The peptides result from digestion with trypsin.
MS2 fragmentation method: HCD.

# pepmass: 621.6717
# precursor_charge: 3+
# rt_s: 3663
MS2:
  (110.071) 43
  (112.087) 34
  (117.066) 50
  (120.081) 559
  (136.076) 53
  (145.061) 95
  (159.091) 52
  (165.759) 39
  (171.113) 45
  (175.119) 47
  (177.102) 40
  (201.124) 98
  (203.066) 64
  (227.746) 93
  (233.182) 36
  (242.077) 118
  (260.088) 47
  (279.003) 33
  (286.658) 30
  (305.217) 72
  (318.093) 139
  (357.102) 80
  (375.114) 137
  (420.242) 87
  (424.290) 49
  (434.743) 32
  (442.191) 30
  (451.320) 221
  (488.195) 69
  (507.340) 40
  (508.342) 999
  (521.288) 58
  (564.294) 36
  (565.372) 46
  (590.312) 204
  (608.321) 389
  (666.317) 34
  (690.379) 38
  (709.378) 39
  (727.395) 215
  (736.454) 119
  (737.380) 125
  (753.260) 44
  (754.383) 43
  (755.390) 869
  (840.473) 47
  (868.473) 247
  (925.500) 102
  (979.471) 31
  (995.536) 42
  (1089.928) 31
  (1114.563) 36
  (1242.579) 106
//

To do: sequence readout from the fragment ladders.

The precursor m/z of 621.6717 at charge 3+ translates to a neutral mass of 1861.993 Da.

y-ion ladder, read starting at the C-terminus, from H2O plus a proton (19.018):
y1 451.320: +432.302 = K(+304.21)
y2 508.342: +57.022 = G
y4 736.454: +228.112 = perhaps D + L/I, or E + V, or M + P (order unknown)
y 995.536: +259.082 = perhaps C(+57.02) + V, or M + Q (order unknown)
From the final y ion to the whole peptide (MH+): 867.46 = an unresolved gap

The b-ion series, read from the N-terminus, with a start of 1.007 (one proton):
b1 420.242: +419.235 = D with the terminal +304.21
b2 521.288: +101.046 = T
b3 608.321: +87.033 = S
b4 755.390: +147.069 = F
b5 868.473: +113.083 = L/I
b6 925.500: +57.027 = G
b 1242.579: +317.079 = an unresolved gap
Beyond the last b ion, up to the whole peptide (MH+, less water): 602.41 = an unresolved gap

b 925.500 plus y 736.454 differs from the neutral mass plus two protons by 202.05 = perhaps D + S (order unknown)
b 1242.579 plus y 736.454 differs from the neutral mass plus two protons by 115.03 = D
b 1242.579 plus y 508.342 differs from the neutral mass plus two protons by 113.09 = L/I

Putting the steps together: (tmtpro)-DTSFLG[gap 202.05]DLGK(tmtpro). This is not a full sequence. Any L could be I.

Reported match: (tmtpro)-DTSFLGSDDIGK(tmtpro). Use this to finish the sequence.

202.05 = SD (calculated 202.059)
Whole peptide: calculated 1861.992 Da, measured 1861.993.

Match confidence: confident, 99%
Explained peaks:
m/z 117.066: internal GS-CO
m/z 120.081: immonium F
m/z 145.061: internal GS
m/z 171.113: internal LG
m/z 203.066: internal SD
m/z 242.077: internal GSD-H2O
m/z 260.088: internal GSD
m/z 305.217: tag ion
m/z 318.093: internal SDD
m/z 375.114: internal GSDD
m/z 420.242: b1
m/z 451.320: y1
m/z 508.342: y2
m/z 521.288: b2
m/z 590.312: b3-H2O
m/z 608.321: b3
m/z 727.395: a4
m/z 736.454: y4
m/z 737.380: b4-H2O
m/z 755.390: b4
m/z 840.473: a5
m/z 868.473: b5
m/z 925.500: b6
m/z 995.536: y7
m/z 1242.579: b9